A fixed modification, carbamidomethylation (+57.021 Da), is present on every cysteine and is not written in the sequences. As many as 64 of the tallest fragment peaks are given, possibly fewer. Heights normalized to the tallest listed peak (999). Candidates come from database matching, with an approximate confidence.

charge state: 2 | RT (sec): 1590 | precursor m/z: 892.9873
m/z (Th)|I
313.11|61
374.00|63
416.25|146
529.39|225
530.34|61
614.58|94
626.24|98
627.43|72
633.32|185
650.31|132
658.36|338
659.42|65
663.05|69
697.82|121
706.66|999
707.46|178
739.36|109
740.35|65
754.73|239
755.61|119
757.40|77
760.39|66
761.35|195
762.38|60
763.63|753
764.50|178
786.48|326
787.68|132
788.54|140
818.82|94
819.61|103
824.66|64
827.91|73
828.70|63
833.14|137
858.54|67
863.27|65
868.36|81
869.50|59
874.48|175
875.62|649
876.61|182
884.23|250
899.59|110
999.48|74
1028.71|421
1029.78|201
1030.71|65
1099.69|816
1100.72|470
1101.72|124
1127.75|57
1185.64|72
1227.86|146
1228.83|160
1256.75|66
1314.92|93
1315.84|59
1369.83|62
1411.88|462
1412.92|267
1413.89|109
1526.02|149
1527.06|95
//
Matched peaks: 416.25 (y3 +LQR) | 529.39 (y4 +I) | 658.36 (y5 +E) | 786.48 (y6 +K) | 899.59 (y7 +I) | 1028.71 (y8 +E) | 1099.69 (y9 +A) | 1227.86 (y10 +K) | 614.58 (y10++) | 1314.92 (y11 +S) | 1411.88 (y12 +P) | 706.66 (y12++) | 1526.02 (y13 +N) | 763.63 (y13++) | 374.00 (b3 +MQN) | 757.40 (b7) | 999.48 (b9 +EI) | 1127.75 (b10 +K) | 1256.75 (b11 +E) | 1369.83 (b12 +I) | 739.36 (b7-H2O) | 868.36 (b8-H2O) | 858.54 (a8) | 884.23 (precursor-H2O++) | 659.42 (y5 isotope) | 787.68 (y6 isotope) | 1029.78 (y8 isotope) | 1100.72 (y9 isotope) | 1315.84 (y11 isotope) | 1412.92 (y12 isotope) | 1527.06 (y13 isotope)
Putative peptide: MQNPSKAEIKEILQR
Confidence in the match: confident, 99%
Modified residues: none | Theoretical neutral mass: 1783.9615 Da | Share of listed intensity explained: 63% | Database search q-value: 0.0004 | Organism: Bacillus subtilis | Neutral mass: 1783.960 Da | Residues whose order the peaks leave open: M1-Q2, L13-R15

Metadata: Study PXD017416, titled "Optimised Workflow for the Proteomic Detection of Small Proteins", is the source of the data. Sample species: Bacillus subtilis subsp. subtilis str. 168. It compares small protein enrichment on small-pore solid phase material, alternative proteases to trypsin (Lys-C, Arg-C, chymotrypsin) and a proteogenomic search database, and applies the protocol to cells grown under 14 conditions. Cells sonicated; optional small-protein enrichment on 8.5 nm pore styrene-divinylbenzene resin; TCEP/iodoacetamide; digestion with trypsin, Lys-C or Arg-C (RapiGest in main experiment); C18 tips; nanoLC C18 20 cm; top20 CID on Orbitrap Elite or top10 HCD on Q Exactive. Recorded for this sample: strain: 168 trp+; material: cells (intracellular proteins); extract: Arg-C digest; method: LTQ Orbitrap Elite, CID. Cleavage enzyme: trypsin. Fragmented by CID. Fragment m/z values are accurate only to about 0.5.